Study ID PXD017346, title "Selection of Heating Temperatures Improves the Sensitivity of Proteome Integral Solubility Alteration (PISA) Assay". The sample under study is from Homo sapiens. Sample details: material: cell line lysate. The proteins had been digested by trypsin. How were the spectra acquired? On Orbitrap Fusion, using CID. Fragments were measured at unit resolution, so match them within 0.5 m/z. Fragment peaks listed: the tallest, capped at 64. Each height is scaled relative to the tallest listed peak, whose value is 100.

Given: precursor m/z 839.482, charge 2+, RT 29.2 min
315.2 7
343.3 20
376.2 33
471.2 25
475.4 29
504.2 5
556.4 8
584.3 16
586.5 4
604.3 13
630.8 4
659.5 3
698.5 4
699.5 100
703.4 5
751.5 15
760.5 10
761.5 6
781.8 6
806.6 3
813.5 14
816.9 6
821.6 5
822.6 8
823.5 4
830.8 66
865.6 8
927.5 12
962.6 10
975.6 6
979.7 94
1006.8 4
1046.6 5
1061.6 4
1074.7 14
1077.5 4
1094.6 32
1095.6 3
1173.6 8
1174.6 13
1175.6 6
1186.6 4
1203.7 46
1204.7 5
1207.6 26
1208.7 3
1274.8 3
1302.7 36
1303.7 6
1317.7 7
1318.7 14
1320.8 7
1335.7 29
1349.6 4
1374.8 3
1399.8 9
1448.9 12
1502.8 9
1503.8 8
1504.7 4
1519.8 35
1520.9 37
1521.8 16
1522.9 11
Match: (tmt)-LQLDNNFEVK(tmt), 99%
Chemical formula: C70[13C]8H126N16[15N]2O22 | Calculated mass: 1676.9503 Da | Explained intensity: 73% | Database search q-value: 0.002 | Protein match: Pre-mRNA-processing factor 19 (PRPF19, Q9UMS4) | Residues: 430-439 | Peptide ends: one end was not made by the enzyme
Identified fragments:
a1: 315.2
b1: 343.3
y1: 376.2
b2: 471.2
y2: 475.4
a3: 556.4
b3: 584.3
y3-H2O: 586.5
y3 or y8++: 604.3
y9-H2O++: 659.5
b4: 699.5
y4: 751.5
b5: 813.5
precursor-H2O++: 830.8
y5: 865.6
b6: 927.5
y6-NH3: 962.6
y6: 979.7
a7: 1046.6
b7: 1074.7
y7-NH3: 1077.5
y7: 1094.6
y7 isotope: 1095.6
b8-NH3: 1186.6
b8: 1203.7
b8 isotope: 1204.7
y8: 1207.6
y8 isotope: 1208.7
a9: 1274.8
b9: 1302.7
b9 isotope: 1303.7
y9-H2O: 1317.7
y9-NH3: 1318.7
y9: 1335.7